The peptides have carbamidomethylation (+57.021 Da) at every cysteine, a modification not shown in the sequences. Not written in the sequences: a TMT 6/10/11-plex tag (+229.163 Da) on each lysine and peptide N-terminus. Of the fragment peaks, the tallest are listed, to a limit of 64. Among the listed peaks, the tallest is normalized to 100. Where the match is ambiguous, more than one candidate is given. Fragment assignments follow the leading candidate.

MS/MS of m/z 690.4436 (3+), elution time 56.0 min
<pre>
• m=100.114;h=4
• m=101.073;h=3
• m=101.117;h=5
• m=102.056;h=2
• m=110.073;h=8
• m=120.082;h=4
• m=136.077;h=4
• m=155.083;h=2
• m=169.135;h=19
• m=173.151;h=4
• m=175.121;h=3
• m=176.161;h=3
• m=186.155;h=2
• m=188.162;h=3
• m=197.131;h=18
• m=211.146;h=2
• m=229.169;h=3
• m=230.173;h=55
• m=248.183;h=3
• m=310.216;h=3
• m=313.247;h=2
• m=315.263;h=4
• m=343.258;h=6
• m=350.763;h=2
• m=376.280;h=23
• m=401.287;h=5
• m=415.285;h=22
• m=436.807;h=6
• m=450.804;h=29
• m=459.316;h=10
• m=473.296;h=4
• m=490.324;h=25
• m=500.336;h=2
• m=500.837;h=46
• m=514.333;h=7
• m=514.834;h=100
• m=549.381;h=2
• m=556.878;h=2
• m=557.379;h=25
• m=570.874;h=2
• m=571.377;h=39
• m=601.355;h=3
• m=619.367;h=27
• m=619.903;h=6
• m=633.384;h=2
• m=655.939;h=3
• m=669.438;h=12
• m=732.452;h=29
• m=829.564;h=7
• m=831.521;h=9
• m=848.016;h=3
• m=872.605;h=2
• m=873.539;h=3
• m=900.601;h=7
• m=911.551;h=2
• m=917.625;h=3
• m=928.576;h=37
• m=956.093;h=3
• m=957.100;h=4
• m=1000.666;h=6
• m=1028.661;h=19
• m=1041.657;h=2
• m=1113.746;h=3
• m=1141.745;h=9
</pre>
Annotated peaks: {"imm. Q": 101.073, "imm. E": 102.056, "PV-CO internal": 169.135, "PV internal": 197.131, "LP internal": 211.146, "tag ion": 230.173, "LPV internal": 310.216, "a1": 315.263, "b1": 343.258, "b2(2+)": 350.763, "y1": 376.280, "b3(2+)": 415.285, "b4(2+)": 450.804, "y2-NH3": 473.296, "y2": 490.324, "b5(2+)": 514.834, "b6(2+)": 571.377, "y3-H2O": 601.355, "y3": 619.367, "b7(2+)": 619.903, "b8(2+)": 669.438, "y4": 732.452, "b3": 829.564, "y5": 831.521, "a4": 872.605, "b4": 900.601, "y6-NH3": 911.551, "y6": 928.576, "a5": 1000.666, "b5": 1028.661, "y7": 1041.657, "a6": 1113.746, "b6": 1141.745}
Peptide: LKEAQLPVIENK, 0.99
Calculated monoisotopic mass: 2068.2865 Da | Intensity explained: 75% | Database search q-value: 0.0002 | Protein: Plasminogen (Plg, P20918) | Position in protein: 718-729 | Stretches of unproven order: none

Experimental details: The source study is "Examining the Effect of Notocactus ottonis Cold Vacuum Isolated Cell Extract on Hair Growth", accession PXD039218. Sample details: organism: Mus musculus; material: skin; treatment: vehicle (propylene glycol, ethanol, water); time: 1 week; fraction: 4. Cleaved with trypsin. These are HCD spectra acquired on Q Exactive.